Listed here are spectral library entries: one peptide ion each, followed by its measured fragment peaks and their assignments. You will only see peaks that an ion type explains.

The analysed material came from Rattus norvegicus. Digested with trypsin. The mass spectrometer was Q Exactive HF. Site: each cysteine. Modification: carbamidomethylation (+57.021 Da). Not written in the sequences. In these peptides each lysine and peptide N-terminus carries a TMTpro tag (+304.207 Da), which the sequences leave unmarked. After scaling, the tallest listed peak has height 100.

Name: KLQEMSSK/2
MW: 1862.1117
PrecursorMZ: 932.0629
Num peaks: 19
305.214 3 intact tag
451.319 2 y1+
538.352 2 y2+
625.384 3 y3+
709.522 1 a1+
737.516 8 b1+
756.424 3 y4+
850.600 4 b2+
885.466 3 y5+
923.058 2 prec-H2O++
978.658 4 b3+
1013.525 3 y6+
1079.707 1 a4+
1107.701 5 b4+
1126.609 6 y7+
1238.743 4 b5+
1325.774 3 b6+
1412.805 2 b7+
1863.117 100 prec+
Estimated probability: 99%

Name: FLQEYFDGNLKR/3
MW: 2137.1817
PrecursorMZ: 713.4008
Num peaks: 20
120.081 32 F immonium
136.076 26 Y immonium
175.119 25 y1+
305.215 28 intact tag
424.288 6 a1+
452.283 22 b1+
565.368 15 b2+
693.429 14 b3+
822.470 21 b4+
891.569 64 y5+
985.532 8 b5+
1006.601 6 y6+
1153.668 10 y7+
1247.628 19 b7+
1316.731 18 y8+
1445.773 15 y9+
1556.804 9 y10-NH3+
1573.829 16 y10+
1686.914 24 y11+
2138.193 100 prec+
Estimated probability: 99%

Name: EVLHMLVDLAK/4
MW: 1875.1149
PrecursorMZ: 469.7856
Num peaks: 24
110.071 68 H immonium
217.137 4 int ML-CO
245.132 3 int ML
269.107 3 int HM
305.214 7 intact tag
328.187 1 int LVD
382.191 2 int LHM
434.257 7 b1+
451.320 60 y1+
459.227 1 int MLVD
481.258 1 int VLHM
505.330 2 a2+
522.357 22 y2+
533.325 19 b2+
618.414 4 a3+
646.409 83 b3+
755.473 14 a4+
783.468 100 b4+
886.513 5 a5+
914.508 36 b5+
999.597 5 a6+
1027.592 17 b6+
1126.661 3 b7+
1241.688 18 b8+
Estimated probability: 99%

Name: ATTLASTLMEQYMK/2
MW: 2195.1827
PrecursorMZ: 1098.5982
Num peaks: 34
305.214 32 intact tag
348.257 15 a1+
376.252 44 b1+
451.320 100 y1+
477.299 23 b2+
578.347 36 b3+
582.360 44 y2+
663.437 12 a4+
673.420 11 b4-H2O+
691.431 47 b4+
745.424 45 y3+
762.469 60 b5+
831.491 9 b6-H2O+
849.500 29 b6+
856.456 12 y4-NH3+
873.482 32 y4+
932.538 31 b7-H2O+
950.548 26 b7+
1002.526 33 y5+
1045.622 37 b8-H2O+
1063.632 32 b8+
1089.597 14 prec-H2O++
1133.566 38 y6+
1194.674 28 b9+
1246.652 20 y7+
1323.717 37 b10+
1347.699 19 y8+
1434.730 33 y9+
1451.772 29 b11+
1505.767 25 y10+
1614.838 17 b12+
1719.896 9 y12+
1745.880 9 b13+
1820.946 9 y13+
Estimated probability: 99%

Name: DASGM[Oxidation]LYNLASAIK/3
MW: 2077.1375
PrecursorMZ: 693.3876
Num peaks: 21
136.076 53 Y immonium
305.214 16 intact tag
451.320 78 y1+
564.404 41 y2+
578.310 6 b3+
635.332 34 b4+
635.441 17 y3+
718.370 9 b5-CH4SO+
722.473 40 y4+
764.356 7 b5-H2O+
782.367 100 b5+
793.510 26 y5+
831.450 12 b6-CH4SO+
867.456 6 a6+
895.451 69 b6+
1058.516 20 b7+
1108.557 7 b8-CH4SO+
1172.556 17 b8+
1221.643 17 b9-CH4SO+
1285.642 41 b9+
2078.152 79 prec+
Estimated probability: 99%